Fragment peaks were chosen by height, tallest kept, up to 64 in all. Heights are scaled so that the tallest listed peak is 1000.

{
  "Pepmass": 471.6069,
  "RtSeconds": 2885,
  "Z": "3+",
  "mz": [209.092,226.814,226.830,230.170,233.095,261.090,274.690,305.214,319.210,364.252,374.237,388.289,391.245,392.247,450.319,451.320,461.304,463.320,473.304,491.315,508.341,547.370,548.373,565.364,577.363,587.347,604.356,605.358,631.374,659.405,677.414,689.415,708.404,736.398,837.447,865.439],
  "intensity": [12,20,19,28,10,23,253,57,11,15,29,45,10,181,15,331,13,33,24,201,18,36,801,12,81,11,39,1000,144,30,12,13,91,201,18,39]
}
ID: [+304.2071]-SVNMEPK[+304.2071], confident, 99%
Modifications: a TMTpro tag on the N-terminus and a TMTpro tag on K7 | Theoretical neutral mass: 1411.7990 Da | Precursor error: -0.1 ppm | Matched intensity: 88% | Bond coverage: 6 of 6 | Neutral mass: 1411.799 Da | Stretches of unproven order: none
Assigned peaks: 605.358 = b3 | 548.373 = y2 | 451.320 = y1 | 274.690 = y2++ | 491.315 = b2 | 736.398 = b4 | 392.247 = b1 | 708.404 = a4 | 577.363 = a3 | 305.214 = tag ion | 865.439 = b5 | 463.320 = a2 | 659.405 = y3-H2O | 473.304 = b2-H2O | 261.090 = int(ME) | 837.447 = a5 | 364.252 = a1 | 677.414 = y3 | 587.347 = b3-H2O | 233.095 = int(ME-CO)

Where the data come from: Protease: trypsin. The mass spectrometer was Orbitrap Fusion Lumos.